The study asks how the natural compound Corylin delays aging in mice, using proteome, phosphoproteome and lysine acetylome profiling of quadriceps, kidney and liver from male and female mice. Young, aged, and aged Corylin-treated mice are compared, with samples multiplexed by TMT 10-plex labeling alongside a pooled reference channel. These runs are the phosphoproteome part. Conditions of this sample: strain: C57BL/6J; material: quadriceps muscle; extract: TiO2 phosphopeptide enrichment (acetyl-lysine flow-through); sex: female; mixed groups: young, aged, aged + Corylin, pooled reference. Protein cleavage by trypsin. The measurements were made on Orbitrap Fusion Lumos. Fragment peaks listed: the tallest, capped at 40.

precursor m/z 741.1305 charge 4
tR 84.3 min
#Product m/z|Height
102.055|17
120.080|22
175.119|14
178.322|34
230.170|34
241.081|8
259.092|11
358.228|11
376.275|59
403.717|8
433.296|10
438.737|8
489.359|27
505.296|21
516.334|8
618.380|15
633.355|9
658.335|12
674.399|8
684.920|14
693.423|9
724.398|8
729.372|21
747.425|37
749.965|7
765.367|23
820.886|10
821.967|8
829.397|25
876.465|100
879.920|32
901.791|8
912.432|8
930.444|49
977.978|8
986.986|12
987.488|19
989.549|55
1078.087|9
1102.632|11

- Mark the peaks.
  m/z 376.275: y1+ +K[+229.1629]
m/z 489.359: y2+ +I
m/z 633.355: y8++
m/z 765.367: y10++ +C[+45.9877]D
m/z 829.397: y11++ +Q
m/z 879.920: y12++ +T
m/z 930.444: y13++ +T
m/z 986.986: y14++ +L
m/z 358.228: b1+ +[+229.1629]-Q
m/z 505.296: b2+ +F
m/z 618.380: b3+ +L
m/z 747.425: b4+ +E
m/z 876.465: b5+ +E
m/z 989.549: b6+ +L
m/z 1102.632: b7+ +L
m/z 820.886: y11-NH3++
m/z 977.978: y14-H2O++
m/z 241.081: int. EE-H2O
m/z 259.092: int. EE
m/z 102.055: immonium E
m/z 120.080: immonium F
m/z 230.170: tag ion
m/z 987.488: y14++ 13C

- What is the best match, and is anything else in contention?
  [+229.1629]-QFLEELLTTQC[+45.9877]DRFSQEEIK[+229.1629] 99%

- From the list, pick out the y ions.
  y1, y2, y8, y10, y11, y12, y13 and y14.

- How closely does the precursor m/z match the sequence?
  From the calculated m/z, 741.1330, an error of -3.4 ppm follows.

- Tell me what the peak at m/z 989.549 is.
  The signal at m/z 989.549 corresponds to b6+, namely the first 6 residues (QFLEEL), charge 1+.

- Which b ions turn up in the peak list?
  b1, b2, b3, b4, b5, b6 and b7.